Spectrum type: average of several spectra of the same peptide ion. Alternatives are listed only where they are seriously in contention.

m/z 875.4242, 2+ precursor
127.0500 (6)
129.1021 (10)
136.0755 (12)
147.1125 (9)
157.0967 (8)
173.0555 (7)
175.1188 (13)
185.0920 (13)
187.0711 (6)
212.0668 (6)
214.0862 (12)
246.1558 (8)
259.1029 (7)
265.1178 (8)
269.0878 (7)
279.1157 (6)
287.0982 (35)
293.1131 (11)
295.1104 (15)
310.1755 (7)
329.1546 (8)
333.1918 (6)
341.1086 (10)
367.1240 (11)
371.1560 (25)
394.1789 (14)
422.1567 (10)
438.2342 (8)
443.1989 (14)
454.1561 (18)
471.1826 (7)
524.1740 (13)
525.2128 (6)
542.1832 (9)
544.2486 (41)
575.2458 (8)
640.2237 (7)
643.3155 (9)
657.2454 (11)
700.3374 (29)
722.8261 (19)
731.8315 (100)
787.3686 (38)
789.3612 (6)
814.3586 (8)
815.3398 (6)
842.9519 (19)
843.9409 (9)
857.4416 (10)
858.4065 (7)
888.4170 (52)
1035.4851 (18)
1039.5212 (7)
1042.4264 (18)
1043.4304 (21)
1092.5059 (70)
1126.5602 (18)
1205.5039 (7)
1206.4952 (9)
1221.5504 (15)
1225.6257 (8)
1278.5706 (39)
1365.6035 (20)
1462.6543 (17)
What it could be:
1) FM(ox)VMVSSNGGQQHIAK [85%]
2) other [15%]
Theoretical neutral mass: 1748.8338 Da
Protein match: Tol-Pal system protein TolB (tolB, P0A855)
Position in protein: 345-360
Organism: Escherichia coli
Stretches of unproven order: F1-M2, S7-A15
Fragment ions: 129.1021 = y1-H2O; 147.1125 = y1; 295.1104 = b2; 394.1789 = b3; 1039.5212 = y10; 1126.5602 = y11; 1225.6257 = y12

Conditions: Taxonomy: Escherichia coli. The fragmentation method was HCD.